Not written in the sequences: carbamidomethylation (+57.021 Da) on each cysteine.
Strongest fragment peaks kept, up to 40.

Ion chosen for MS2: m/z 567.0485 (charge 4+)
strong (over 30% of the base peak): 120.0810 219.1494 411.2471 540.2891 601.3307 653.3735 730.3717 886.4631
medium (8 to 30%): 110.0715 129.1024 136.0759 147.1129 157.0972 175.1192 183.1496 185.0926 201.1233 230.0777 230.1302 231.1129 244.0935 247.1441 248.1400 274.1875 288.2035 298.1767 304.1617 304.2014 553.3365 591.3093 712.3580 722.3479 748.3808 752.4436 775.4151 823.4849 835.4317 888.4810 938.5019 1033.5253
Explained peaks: y1 +R at 175.1192, y2 +V at 274.1875, y3 +H at 411.2471, y4 +E at 540.2891, y5 +I at 653.3735, y6 +V at 752.4436, y7 +A at 823.4849, y8 +D at 938.5019, y15^2 at 888.4810, a2 at 248.1400, imm(H) at 110.0715, imm(F) at 120.0810
Peptide matches:
- QFVDSFHQKPIDAVIEHVR	confident, 99%
Molecular formula: C103H157N29O29
Calculated mass: 2264.1702 Da
Error: -2.3 ppm
Matched intensity: 34%
Protein: Staphylococcal nuclease domain-containing protein 1 (DPMN_051193, A0A9D4CJC2)
Position in protein: 181-199

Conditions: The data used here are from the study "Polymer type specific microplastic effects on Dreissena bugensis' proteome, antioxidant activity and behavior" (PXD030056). This one is from Dreissena rostriformis bugensis. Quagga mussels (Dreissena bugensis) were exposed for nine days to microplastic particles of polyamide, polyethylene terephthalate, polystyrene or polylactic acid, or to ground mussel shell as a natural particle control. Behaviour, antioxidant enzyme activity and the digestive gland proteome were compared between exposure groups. Conditions of this sample: material: digestive gland. Enzyme used for proteolysis: trypsin. The mass spectrometer was Q Exactive HF-X.